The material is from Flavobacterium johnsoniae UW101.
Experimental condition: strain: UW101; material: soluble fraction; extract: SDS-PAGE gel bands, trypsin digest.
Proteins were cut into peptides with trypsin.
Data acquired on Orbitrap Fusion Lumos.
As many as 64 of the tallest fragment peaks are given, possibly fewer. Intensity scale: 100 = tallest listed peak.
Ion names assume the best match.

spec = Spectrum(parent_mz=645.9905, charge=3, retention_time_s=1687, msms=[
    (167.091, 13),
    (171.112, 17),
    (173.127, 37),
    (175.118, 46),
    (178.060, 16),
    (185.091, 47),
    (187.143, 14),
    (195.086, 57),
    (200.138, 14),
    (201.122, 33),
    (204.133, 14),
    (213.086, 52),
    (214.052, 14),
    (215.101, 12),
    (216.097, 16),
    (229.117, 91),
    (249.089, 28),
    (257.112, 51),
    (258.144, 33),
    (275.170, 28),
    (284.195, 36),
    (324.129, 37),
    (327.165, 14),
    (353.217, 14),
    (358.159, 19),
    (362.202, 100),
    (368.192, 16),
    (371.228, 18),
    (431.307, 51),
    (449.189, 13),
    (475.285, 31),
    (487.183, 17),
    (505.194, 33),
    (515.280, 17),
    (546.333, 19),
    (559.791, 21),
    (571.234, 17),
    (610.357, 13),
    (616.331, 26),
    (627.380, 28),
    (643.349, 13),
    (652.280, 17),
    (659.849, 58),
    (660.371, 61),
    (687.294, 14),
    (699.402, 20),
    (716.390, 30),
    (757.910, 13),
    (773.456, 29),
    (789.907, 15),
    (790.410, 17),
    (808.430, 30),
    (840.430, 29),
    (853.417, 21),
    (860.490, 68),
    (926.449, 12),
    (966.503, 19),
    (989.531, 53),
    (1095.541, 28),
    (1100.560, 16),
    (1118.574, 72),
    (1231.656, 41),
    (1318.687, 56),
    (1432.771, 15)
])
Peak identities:
int(IS-CO)	173.127
y(1)	175.118
int(IS)	201.122
a(2)	229.117
int(TM[Oxidation])	249.089
b(2)	257.112
b(3)	358.159
y(3)	431.307
b(4)-H2O	487.183
b(4)	505.194
y(4)	546.333
y(9)^2	559.791
y(10)^2	616.331
y(5)-NH3	643.349
y(11)^2	659.849
y(5)	660.371
b(6)-H2O	687.294
y(12)^2	716.390
y(13)-CH4SO^2	757.910
y(6)	773.456
y(13)^2	789.907
y(13)^2 iso1	790.410
y(14)-CH4SO^2	808.430
y(14)^2	840.430
y(7)	860.490
y(8)	989.531
y(9)-H2O	1100.560
y(9)	1118.574
y(10)	1231.656
y(11)	1318.687
Candidate: [Delta:H(2)C(2)]-TETM[Oxidation]ISLEESINDKKR
P(correct): 0.70
Alternatives: n/a
Measured neutral mass: 1934.950 Da